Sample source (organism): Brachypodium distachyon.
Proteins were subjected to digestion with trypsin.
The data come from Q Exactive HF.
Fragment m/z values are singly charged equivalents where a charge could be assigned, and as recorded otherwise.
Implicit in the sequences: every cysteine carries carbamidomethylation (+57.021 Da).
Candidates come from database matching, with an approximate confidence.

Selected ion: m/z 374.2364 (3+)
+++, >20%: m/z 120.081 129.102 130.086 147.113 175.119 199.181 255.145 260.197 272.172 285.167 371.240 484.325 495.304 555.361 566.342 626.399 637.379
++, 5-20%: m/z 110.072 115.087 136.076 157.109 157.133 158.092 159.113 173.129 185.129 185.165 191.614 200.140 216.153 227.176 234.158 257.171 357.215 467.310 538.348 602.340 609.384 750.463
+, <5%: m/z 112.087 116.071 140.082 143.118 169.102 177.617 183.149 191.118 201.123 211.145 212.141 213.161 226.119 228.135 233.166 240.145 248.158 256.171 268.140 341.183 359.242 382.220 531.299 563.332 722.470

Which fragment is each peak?
175.119: y1, 272.172: y2, 371.240: y3, 484.325: y4, 555.361: y5, 626.399: y6, 285.167: b2, 382.220: b3, 191.614: b3(2+), 495.304: b4, 248.158: b4(2+), 566.342: b5, 637.379: b6, 750.463: b7, 157.109: y1-H2O, 158.092: y1-NH3, 255.145: y2-NH3, 268.140: b2-NH3, 257.171: a2, 467.310: a4, 538.348: a5, 609.384: a6, 722.470: a7, 157.133: internal LA-CO, 183.149: internal PL-CO, 185.129: internal LA, 185.165: internal LV-CO, 211.145: internal PL, 213.161: internal LV, 226.119: internal QP, 112.087: Imm-R-NH3

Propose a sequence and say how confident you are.
- RQPLAALVPR, 0.99

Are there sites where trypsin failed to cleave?
Missed cleavage count: 1; located after R1.